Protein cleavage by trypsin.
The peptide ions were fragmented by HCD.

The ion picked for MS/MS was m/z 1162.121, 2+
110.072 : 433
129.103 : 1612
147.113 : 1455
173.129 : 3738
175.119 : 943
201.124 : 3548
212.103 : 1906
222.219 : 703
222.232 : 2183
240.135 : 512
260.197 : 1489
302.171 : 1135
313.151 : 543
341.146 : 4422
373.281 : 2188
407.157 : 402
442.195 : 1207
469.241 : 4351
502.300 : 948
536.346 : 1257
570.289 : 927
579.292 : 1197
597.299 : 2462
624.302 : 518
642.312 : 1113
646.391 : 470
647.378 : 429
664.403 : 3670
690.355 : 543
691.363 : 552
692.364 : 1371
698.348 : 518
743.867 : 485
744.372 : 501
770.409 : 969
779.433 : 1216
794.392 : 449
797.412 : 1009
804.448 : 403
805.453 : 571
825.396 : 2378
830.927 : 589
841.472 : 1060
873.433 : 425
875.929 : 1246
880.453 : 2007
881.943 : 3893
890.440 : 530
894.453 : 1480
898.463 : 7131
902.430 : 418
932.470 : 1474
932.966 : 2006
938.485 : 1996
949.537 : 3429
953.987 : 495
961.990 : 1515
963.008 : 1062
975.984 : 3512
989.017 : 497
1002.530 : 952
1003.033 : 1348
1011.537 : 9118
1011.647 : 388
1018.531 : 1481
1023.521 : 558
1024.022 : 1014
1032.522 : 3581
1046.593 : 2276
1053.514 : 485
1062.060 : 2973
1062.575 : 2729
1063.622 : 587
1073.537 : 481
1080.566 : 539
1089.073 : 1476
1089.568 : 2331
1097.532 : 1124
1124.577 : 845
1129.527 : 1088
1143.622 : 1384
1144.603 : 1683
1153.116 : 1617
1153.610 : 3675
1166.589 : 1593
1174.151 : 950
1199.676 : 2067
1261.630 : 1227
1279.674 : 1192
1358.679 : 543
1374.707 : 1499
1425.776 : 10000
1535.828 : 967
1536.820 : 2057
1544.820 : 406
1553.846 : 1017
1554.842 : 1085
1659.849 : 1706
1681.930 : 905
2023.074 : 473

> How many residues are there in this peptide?
It contains 20 residues.

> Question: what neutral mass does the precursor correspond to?
2322.227 Da, found by subtracting 1.00728 from the m/z and multiplying the difference by 2.

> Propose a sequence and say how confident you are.
SITPNEKQPEHLGLDQYIIK (prob. 0.99)

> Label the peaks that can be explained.
110.07 = imm H | 129.10 = y1-18 | 147.11 = y1 | 173.13 = a2 | 201.12 = b2 | 212.10 = int PN | 260.20 = y2 | 302.17 = b3 | 313.15 = int TPN | 341.15 = int PNE | 373.28 = y3 | 407.16 = int DQY | 442.20 = int TPNE | 469.24 = int PNEK | 536.35 = y4 | 597.30 = int PNEKQ | 624.30 = b6-18 | 642.31 = b6 | 647.38 = y5-17 | 664.40 = y5 | 770.41 = b7 | 779.43 = y6 | 841.47 = y14^2 | 880.45 = b8-18 | 894.45 = b16^2 | 898.46 = b8 | 949.54 = y8 | 963.01 = y16^2 | 975.98 = b17^2 | 1002.53 = y17-18^2 | 1003.03 = y17-17^2 | 1011.54 = y17^2 | 1023.52 = b18-18^2 | 1024.02 = b18-17^2 | 1032.52 = b18^2 | 1062.06 = y18^2 | 1080.57 = b19-17^2 | 1089.07 = b19^2 | 1089.57 = b19^2 M+1 | 1124.58 = b10 | 1153.12 = precursor-18^2 | 1153.61 = precursor-17^2 | 1199.68 = y10 | 1261.63 = b11 | 1374.71 = b12 | 1425.78 = y12 | 1535.83 = y13-18 | 1536.82 = y13-17 | 1544.82 = b14 | 1553.85 = y13 | 1554.84 = y13 M+1 | 1659.85 = b15 | 1681.93 = y14

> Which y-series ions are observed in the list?
y1, y2, y3, y4, y5, y6, y8, y10, y12, y13, y14, y16, y17 and y18.